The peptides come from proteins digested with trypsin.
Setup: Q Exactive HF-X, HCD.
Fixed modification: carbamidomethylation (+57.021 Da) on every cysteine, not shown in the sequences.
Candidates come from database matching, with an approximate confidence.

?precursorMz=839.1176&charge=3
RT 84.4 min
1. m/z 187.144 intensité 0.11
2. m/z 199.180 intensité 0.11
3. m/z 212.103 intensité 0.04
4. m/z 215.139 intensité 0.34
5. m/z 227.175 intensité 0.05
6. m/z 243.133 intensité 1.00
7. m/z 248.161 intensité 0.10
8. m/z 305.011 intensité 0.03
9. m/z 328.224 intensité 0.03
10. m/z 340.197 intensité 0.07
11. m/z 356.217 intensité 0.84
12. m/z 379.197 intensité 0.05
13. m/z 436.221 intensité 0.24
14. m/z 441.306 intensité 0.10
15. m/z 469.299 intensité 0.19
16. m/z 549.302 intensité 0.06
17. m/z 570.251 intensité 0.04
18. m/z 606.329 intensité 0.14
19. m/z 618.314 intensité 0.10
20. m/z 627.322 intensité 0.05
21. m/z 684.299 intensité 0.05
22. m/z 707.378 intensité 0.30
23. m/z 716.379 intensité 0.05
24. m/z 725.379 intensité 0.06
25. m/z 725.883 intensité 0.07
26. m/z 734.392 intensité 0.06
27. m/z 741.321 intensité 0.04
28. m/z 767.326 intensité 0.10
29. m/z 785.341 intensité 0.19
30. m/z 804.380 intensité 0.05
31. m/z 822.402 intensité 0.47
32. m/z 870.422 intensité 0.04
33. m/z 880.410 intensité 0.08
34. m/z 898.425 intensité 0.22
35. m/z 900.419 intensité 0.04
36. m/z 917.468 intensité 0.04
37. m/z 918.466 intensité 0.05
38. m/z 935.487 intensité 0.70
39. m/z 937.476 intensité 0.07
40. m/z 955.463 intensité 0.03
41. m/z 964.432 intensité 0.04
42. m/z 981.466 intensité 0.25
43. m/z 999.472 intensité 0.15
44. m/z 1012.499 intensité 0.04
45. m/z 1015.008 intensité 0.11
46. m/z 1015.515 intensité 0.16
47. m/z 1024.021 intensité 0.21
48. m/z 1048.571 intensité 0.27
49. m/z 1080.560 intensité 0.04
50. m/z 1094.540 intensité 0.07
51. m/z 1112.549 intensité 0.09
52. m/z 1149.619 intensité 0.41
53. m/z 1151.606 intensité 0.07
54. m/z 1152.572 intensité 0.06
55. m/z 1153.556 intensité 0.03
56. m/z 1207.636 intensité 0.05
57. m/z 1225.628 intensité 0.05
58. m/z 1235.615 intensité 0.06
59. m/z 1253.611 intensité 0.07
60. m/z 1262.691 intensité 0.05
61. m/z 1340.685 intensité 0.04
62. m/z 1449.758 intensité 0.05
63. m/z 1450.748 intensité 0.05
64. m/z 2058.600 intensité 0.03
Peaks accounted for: y(2) +TK at 248.16, y(3) +M at 379.20, y(4) +G at 436.22, y(5) +I at 549.30, y(6) +G at 606.33, y(7) +T at 707.38, y(8) +D at 822.40, y(9) +I at 935.49, y(10) +I at 1048.57, y(11) +T at 1149.62, y(12) +L at 1262.69, y(17)++ at 918.47, y(19)++ +PN at 1024.02, y(20)++ +I at 1080.56, b(2) +IE at 243.13, b(3) +I at 356.22, b(4) +I at 469.30, b(10) at 1152.57, b(11)++ +T at 627.32, b(13)++ +LT at 734.39, y(8)-H2O at 804.38, y(9)-H2O at 917.47, y(19)-H2O++ at 1015.01, y(19)-NH3++ at 1015.52, b(11)-H2O at 1235.62, b(11)-H2O++ at 618.31, b(13)-H2O at 1449.76, b(13)-NH3 at 1450.75, b(13)-H2O++ at 725.38, b(13)-NH3++ at 725.88, a(2) at 215.14, a(3) at 328.22, a(4) at 441.31, int II-CO at 199.18, int PN at 212.10, int II at 227.18, int PNK at 340.20, int PNKDD at 570.25
Hits: {"IEIIPNKDDNTLTIIDTGIGMTK": "99%"}
Modifications: none | Calculated monoisotopic mass: 2514.3251 Da | Error: +2.3 ppm | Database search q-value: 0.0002 | Order not shown by the fragments: I1-E2, P5-N6, K7-N10, T22-K23